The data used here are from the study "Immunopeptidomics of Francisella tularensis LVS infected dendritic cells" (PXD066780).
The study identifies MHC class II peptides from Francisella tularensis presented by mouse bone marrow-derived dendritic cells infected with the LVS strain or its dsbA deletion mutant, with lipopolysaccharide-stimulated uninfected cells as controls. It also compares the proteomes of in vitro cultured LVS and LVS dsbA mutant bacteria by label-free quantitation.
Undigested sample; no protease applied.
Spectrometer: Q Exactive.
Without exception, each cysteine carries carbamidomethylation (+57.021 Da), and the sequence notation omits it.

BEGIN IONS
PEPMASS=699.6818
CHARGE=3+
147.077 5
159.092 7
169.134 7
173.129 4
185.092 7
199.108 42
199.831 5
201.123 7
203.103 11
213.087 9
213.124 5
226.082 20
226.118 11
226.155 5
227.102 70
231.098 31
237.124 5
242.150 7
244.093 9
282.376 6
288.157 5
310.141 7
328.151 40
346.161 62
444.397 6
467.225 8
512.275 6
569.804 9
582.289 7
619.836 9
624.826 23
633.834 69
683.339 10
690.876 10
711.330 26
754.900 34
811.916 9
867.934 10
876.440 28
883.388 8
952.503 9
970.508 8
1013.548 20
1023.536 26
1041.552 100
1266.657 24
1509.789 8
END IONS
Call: ESLHLRFSAPQIENEPET (prob. 90%)
PTMs: none; Monoisotopic mass: 2096.0174 Da; Intensity explained: 85%; Bonds covered: 8 of 17; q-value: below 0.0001; Residues the ladder does not order: E1-H4, L5-S8, I12-E13, P16-T18
What each peak is: y3 346.161 | b4 467.225 | b8 970.508 | b9 1041.552 | b10^2 569.804 | b11 1266.657 | b11^2 633.834 | b13^2 754.900 | b14^2 811.916 | b15^2 876.440 | y2-H2O 231.098 | y3-H2O 328.151 | b8-H2O 952.503 | b9-H2O 1023.536 | b9-H2O^2 512.275 | b11-H2O^2 624.826 | b15-NH3^2 867.934 | a9 1013.548 | internal SL-CO 173.129 | internal EP-CO 199.108 | internal SL 201.123 | internal EN-H2O 226.082 | internal PQ 226.118 | internal EP 227.102 | internal QI 242.150 | internal EN 244.093 | internal PQIEN 582.289 | internal PQIENE 711.330